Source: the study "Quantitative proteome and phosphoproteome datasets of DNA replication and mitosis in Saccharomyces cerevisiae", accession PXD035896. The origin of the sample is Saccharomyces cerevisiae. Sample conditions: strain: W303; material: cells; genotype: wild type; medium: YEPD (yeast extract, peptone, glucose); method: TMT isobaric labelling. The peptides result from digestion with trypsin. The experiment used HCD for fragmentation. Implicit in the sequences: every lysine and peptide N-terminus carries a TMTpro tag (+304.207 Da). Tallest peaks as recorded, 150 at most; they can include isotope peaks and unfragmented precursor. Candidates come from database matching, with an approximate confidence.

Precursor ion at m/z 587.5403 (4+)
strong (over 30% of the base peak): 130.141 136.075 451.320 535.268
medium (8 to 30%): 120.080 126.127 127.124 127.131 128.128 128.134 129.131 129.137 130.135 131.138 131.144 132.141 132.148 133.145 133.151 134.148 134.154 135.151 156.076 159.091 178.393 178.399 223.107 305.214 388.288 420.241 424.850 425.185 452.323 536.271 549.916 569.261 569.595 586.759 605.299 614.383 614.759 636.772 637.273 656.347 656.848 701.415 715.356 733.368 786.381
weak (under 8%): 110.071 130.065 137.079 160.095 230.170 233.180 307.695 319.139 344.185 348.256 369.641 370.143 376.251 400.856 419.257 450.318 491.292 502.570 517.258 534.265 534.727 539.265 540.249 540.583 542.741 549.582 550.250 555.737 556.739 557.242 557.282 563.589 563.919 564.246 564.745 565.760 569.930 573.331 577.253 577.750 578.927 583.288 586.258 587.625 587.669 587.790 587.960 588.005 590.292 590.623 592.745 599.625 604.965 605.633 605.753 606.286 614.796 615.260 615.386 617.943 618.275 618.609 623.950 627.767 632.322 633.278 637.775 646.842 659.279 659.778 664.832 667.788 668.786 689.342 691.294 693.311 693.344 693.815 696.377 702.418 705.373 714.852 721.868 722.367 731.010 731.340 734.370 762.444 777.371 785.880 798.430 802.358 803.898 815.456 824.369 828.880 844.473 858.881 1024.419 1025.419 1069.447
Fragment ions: y(1) at 451.320; y(2) at 614.383; y(2)++ at 307.695; y(3) at 701.415; y(4) at 815.456; y(7)++ at 614.796; y(9)++ at 714.852; b(1) at 420.241; b(2) at 535.268; b(3) at 632.322; b(4) at 733.368; y(4)-NH3 at 798.430; y(7)-NH3++ at 606.286; b(2)-H2O at 517.258; b(4)-H2O at 715.356; a(4) at 705.373; precursor-NH3++++ at 583.288; imm F at 120.080; imm Y at 136.075; imm W at 159.091; tag ion at 305.214; reporter ion at 126.127; reporter ion at 127.124; reporter ion at 127.131; reporter ion at 128.128; reporter ion at 128.134; reporter ion at 129.131; reporter ion at 129.137; reporter ion at 130.135; reporter ion at 130.141; reporter ion at 131.138; reporter ion at 131.144; reporter ion at 132.141; reporter ion at 132.148; reporter ion at 133.145; reporter ion at 133.151; reporter ion at 134.148; reporter ion at 134.154; reporter ion at 135.151; imm Y isotope at 137.079; imm W isotope at 160.095; y(1) isotope at 452.323; b(2) isotope at 536.271; y(3) isotope at 702.418; b(4) isotope at 734.370
Suggested sequence: DDPTWTVDLFNSYK with a calcium ion in place of two protons (+37.947 Da) (unlocalised) (90%)
Protein match: 1,3-beta-glucanosyltransferase GAS1 (GAS1, P22146)
Position in protein: 128-141
Organism: Saccharomyces cerevisiae
Observed mass: 2346.132 Da